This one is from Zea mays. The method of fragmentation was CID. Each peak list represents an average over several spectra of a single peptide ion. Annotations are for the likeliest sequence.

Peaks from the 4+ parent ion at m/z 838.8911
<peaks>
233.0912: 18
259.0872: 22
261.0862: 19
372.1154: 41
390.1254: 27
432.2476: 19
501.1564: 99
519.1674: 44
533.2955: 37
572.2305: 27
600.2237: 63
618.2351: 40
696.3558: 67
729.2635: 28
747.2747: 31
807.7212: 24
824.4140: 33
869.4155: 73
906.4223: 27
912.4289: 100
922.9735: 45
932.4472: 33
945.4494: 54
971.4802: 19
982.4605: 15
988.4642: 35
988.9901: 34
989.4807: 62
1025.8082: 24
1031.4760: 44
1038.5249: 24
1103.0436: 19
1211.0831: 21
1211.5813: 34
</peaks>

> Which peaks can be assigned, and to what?
a2 (233.09), internal EE (259.09), b2 (261.09), b3-H2O (372.12), b3 (390.13), y4 (432.25), b4-H2O (501.16), b4 (519.17), y5 (533.30), b5-H2O (600.22), b5 (618.24), y6 (696.36), b6-H2O (729.26), b6 (747.27), y21(3+) (807.72), y7 (824.41), y23(3+) (869.42), y24(3+) (912.43), y16(2+) (932.45), y25(3+) (945.45), y8 (971.48), y26(3+) (988.46), y17(2+) (988.99), y17(2+)+i (989.48), y27(3+) (1031.48), y18(2+) (1038.52), y19(2+) (1103.04), y21(2+) (1211.08), y21(2+)+i (1211.58)

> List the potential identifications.
EMEEVEGQSEEVIFDHLHATAFQYTSLGR
Chance of being right: 99%

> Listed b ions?
b2, b3, b4, b5 and b6.

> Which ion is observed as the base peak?
The ion y24(3+) accounts for m/z 912.4289: the last 24 residues (EGQSEEVIFDHLHATAFQYTSLGR), charge 3+.

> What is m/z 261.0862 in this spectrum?
The annotation at m/z 261.0862 is b2, which stands for the first 2 residues (EM), charge 1+.

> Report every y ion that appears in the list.
y4, y5, y6, y7, y8, y16, y17, y18, y19, y21, y23, y24, y25, y26 and y27.